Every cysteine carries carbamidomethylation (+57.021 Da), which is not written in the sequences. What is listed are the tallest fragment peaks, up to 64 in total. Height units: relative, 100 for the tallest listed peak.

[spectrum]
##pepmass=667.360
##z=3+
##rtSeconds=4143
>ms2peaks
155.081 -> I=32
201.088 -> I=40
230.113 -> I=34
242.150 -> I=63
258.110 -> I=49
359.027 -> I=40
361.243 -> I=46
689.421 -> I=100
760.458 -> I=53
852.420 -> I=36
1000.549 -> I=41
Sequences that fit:
1. EAAEKAQAALQEAGATVTLK (prob. 60%)
2. other (prob. 40%)
Annotated peaks: 201.09 = b2; 230.11 = int(GAT); 242.15 = int(LQ); 258.11 = int(QE); 361.24 = y3; 689.42 = y7; 760.46 = y8; 852.42 = b9-H2O; 1000.55 = y10-NH3

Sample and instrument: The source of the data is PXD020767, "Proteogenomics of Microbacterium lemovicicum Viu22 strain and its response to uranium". The sample analysed here came from Microbacterium sp. LEw-1055. Conditions of this sample: strain: Viu22. Cleavage enzyme: trypsin. The mass spectrometer used for acquisition was Q Exactive HF.